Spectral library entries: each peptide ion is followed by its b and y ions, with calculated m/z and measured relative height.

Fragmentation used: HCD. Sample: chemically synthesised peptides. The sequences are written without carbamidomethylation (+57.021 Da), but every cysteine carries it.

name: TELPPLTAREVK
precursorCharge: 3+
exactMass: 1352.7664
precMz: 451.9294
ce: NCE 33
MZ: [147.113,231.098,246.181,344.182,352.208,375.224,408.751,441.234,457.277,505.803,531.325,538.287,562.345,602.362,703.410,816.494,913.547,1010.599]
ab: [53,495,48,26,4,3,12,5,312,1000,6,7,82,17,54,40,215,14]
assignment: ["y1","b2","y2","b3","y6++","y3","y7++","b4","y8++","y9++","y4","b5","y10++","y5","y6","y7","y8","y9"]

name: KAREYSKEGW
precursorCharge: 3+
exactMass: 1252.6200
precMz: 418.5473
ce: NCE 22
MZ: [205.097,243.145,262.119,432.240,496.762,519.256,525.272,527.751,563.270,606.288,735.378,769.352]
ab: [60,17,60,38,55,35,187,86,1000,61,14,30]
assignment: ["y1","b4++","y2","b7++","b8++","y4","b9++","y8++","y9++","y5","b6","y6"]

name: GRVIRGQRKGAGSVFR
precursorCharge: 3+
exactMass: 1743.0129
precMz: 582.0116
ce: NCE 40
MZ: [175.119,214.130,291.695,313.198,320.206,322.187,411.235,421.256,426.282,462.286,489.286,508.288,526.333,553.315,565.309,581.826,636.346,662.389,693.368,711.924,765.952,767.464,785.458,821.463]
ab: [1000,213,65,43,37,57,74,39,81,119,59,46,47,51,202,299,180,50,608,66,91,75,127,410]
assignment: ["y1","b2","b5++","b3","b6++","y2","y8++","y3","b4","b8++","y9++","y4","b9++","y10++","y5","y11++","y6","b13++","y7","b14++","y14++","b7","b15++","y8"]